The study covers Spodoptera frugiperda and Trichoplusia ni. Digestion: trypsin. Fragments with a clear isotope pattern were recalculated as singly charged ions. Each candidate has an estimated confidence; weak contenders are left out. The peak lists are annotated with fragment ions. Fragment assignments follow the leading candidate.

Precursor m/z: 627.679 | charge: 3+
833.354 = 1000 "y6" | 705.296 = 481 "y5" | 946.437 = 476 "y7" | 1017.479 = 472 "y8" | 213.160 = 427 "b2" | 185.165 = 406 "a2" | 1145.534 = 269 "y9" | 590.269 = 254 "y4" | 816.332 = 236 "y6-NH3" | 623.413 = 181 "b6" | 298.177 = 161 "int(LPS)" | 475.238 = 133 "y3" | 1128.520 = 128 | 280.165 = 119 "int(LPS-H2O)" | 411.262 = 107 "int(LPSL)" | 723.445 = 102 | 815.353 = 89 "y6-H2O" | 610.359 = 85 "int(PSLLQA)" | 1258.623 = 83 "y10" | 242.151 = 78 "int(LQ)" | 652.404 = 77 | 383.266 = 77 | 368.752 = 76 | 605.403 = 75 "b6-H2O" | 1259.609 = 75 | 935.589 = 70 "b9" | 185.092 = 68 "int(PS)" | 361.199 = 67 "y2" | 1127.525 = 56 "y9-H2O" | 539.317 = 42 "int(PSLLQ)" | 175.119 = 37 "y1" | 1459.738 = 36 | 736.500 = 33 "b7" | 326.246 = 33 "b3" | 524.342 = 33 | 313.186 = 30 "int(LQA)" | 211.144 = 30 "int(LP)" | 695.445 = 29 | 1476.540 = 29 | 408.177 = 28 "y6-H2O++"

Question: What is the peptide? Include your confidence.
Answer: LVLPSLLQALQDDNWR (confidence 99%)

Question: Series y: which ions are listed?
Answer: y1, y2, y3, y4, y5, y6, y7, y8, y9 and y10.

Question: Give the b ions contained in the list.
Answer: b2, b3, b6, b7 and b9.